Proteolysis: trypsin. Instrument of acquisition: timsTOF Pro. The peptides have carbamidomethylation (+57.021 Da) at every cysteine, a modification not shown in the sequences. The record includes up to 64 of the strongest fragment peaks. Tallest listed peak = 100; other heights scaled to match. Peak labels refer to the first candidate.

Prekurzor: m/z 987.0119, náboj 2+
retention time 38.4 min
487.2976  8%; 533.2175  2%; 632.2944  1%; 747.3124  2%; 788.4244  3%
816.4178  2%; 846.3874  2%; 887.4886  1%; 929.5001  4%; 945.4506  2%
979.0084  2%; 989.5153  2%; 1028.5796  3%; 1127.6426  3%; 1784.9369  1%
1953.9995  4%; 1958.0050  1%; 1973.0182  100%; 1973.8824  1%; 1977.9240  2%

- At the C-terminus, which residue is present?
  R (arginine).

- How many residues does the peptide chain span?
  18 amino acid residues.

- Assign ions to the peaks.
  y4 at 487.30, y7 at 816.42, y8 at 929.50, y9 at 1028.58, y10 at 1127.64, y16 at 1784.94, b5 at 533.22, b6 at 632.29, b7 at 747.31, b8 at 846.39, b9 at 945.45, precursor at 1973.02

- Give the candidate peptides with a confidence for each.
  STSQEVDVVVLDVDPSKR, probability 99%